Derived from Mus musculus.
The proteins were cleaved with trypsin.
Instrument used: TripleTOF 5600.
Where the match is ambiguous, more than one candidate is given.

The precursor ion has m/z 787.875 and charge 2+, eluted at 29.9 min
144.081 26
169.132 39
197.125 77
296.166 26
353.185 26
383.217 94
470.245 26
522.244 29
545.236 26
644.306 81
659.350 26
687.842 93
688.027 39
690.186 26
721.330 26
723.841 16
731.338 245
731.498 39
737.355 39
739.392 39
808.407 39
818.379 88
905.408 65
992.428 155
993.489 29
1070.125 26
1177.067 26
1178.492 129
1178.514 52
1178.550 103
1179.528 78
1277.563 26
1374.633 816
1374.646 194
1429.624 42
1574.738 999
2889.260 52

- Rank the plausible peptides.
  TVPVWSSSPPTC(cam)EK, probability 99%

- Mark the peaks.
  644.31 (internal PVWSSS) | 731.34 (y6) | 737.36 (y13²⁺) | 818.38 (y7) | 905.41 (y8) | 992.43 (y9) | 1178.51 (y10) | 1277.56 (y11) | 1374.63 (y12)